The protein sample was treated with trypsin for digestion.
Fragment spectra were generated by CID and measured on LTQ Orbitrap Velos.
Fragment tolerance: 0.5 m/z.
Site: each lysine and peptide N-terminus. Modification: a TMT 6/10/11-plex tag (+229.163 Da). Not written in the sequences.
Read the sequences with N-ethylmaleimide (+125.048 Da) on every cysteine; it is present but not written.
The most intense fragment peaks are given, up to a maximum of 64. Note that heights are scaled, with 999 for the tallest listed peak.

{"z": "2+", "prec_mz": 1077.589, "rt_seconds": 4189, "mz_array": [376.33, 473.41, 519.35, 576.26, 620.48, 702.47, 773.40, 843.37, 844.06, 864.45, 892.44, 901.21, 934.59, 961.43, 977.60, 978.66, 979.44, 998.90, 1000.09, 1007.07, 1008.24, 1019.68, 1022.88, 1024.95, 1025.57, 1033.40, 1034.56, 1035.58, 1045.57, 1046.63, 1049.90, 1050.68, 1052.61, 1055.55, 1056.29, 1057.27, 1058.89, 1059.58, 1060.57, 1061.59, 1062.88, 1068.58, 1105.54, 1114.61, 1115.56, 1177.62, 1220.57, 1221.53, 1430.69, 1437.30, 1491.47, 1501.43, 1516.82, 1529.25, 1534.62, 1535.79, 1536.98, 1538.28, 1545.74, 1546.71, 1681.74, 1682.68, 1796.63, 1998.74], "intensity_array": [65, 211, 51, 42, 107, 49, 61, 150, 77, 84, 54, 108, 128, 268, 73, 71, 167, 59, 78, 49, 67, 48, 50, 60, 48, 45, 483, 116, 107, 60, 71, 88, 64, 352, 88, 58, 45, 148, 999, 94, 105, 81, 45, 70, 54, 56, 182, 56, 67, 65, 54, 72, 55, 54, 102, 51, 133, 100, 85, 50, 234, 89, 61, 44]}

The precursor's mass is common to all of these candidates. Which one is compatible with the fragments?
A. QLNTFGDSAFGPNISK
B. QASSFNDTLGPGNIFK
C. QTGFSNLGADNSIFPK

Select C (QTGFSNLGADNSIFPK). Matching the b and y ions to the spectrum gives 5 for A, 6 for B and 16 for C.

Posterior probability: 99%
Ion assignments: y1 at 376.33; y2 at 473.41; y3 at 620.48; y6 at 934.59; y9 at 1177.62; b6 at 864.45; b7 at 977.60; b8 at 1034.56; b9 at 1105.54; b10 at 1220.57; b13 at 1534.62; b14 at 1681.74; b13-H2O at 1516.82; precursor-H2O 2+ at 1068.58; b8 isotope at 1035.58; b10 isotope at 1221.53; b13 isotope at 1535.79; b14 isotope at 1682.68